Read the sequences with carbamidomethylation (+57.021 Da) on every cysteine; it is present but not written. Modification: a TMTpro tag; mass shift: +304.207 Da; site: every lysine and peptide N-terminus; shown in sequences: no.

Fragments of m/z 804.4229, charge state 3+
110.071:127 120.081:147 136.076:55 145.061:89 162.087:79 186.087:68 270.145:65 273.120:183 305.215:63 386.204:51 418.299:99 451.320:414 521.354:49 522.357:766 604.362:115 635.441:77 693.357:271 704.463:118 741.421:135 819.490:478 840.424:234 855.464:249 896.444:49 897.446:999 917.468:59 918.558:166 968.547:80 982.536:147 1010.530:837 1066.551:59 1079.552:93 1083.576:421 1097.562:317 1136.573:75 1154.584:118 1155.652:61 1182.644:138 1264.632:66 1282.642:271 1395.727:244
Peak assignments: y1 +K (451.320); y2 +A (522.357); y3 +I (635.441); y5 +DS[+79.9663] (917.468); b1 +L (418.299); b3 +CD (693.357); b4 +F (840.424); b5 +G (897.446); b6 +I (1010.530); b7 +S (1097.562); b8 +G (1154.584); b9 +Q (1282.642); b10 +L (1395.727); y4-H3PO4 (704.463); y5-H3PO4 (819.490); y6-H3PO4 (918.558); b7-H2O (1079.552); b8-H2O (1136.573); b9-H2O (1264.632); a6 (982.536); int SG (145.061); int GQ (186.087); int SGQ (273.120); int ISGQ (386.204); immonium F (120.081); cleaved tag (305.215)
Putative peptide: LCDFGISGQLVDS[+79.9663]IAK
Certainty: 0.99
Modifications: phosphorylation on S13
Monoisotopic mass: 2410.2464 Da
Precursor error: +0.2 ppm
Bond coverage: 13 of 15
Protein: mitogen-activated protein kinase kinase (Map2k4, A0ABK0L269)
Precursor neutral mass: 2410.247 Da
Order not fixed by the main ion series: C2-D3, D12-S13

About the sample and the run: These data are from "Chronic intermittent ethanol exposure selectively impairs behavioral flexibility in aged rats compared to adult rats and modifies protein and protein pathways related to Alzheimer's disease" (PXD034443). Source species: Rattus norvegicus. Proteins were proteolysed with trypsin. Spectrometer: Q Exactive HF.